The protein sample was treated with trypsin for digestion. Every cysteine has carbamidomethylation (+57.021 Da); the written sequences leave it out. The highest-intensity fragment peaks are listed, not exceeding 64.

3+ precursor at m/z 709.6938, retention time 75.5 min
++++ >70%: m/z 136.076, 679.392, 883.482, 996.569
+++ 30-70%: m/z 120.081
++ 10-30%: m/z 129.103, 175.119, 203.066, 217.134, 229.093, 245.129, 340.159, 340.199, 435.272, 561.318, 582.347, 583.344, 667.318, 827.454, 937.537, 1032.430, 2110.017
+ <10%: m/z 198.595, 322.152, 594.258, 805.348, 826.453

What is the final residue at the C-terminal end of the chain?
Arginine [R].

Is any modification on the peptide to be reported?
No modifications to list.

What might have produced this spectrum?
SDYPNQVNNVLGFPFIFR
ID confidence: confident
Alternatives: none

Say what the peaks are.
y1 175.12, y3 435.27, y4 582.35, y5 679.39, y5^2 340.20, y6 826.45, y7 883.48, y8 996.57, b2 203.07, b9 1032.43, internal FP-CO 217.13, internal NN 229.09, internal FP 245.13, internal PNQ 340.16, internal PNQVNN 667.32, imm F 120.08, imm Y 136.08

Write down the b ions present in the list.
b2 and b9.

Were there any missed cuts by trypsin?
None were missed.

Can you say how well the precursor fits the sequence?
The expected m/z is 709.6935, making the error +0.5 ppm.

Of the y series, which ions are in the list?
y1, y3, y4, y5, y6, y7 and y8.